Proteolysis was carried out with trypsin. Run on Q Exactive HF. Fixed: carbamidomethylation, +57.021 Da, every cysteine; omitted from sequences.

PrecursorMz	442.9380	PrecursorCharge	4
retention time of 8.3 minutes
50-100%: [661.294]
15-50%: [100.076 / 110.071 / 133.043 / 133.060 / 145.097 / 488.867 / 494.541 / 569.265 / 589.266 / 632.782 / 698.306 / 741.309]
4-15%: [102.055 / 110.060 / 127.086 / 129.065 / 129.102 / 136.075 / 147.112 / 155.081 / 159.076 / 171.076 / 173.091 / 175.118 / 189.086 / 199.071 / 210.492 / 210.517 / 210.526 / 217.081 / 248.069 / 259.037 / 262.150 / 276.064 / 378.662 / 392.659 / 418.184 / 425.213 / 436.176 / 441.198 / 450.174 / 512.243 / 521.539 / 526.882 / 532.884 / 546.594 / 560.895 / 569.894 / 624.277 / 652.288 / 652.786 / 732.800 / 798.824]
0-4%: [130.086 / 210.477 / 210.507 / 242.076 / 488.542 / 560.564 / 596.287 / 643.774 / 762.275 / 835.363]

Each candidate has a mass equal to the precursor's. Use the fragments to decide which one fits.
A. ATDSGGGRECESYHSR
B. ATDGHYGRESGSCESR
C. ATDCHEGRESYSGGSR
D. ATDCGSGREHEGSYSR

Which one? D, ATDCGSGREHEGSYSR.

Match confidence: almost certain, 99%
Marked peaks: 175.118 (y1); 262.150 (y2); 425.213 (y3); 512.243 (y4); 569.265 (y5); 698.306 (y6); 835.363 (y7); 418.184 (y7++); 589.266 (y10++); 632.782 (y11++); 661.294 (y12++); 441.198 (y12+++); 741.309 (y13++); 494.541 (y13+++); 798.824 (y14++); 532.884 (y14+++); 173.091 (b2); 652.288 (y12-H2O++); 652.786 (y12-NH3++); 732.800 (y13-NH3++); 155.081 (b2-H2O); 145.097 (a2); 189.086 (internal TD-CO); 199.071 (internal TD-H2O); 217.081 (internal TD); 248.069 (internal DC-CO); 276.064 (internal DC); 102.055 (Imm-E); 110.071 (Imm-H); 133.043 (Imm-C(cam)); 136.075 (Imm-Y)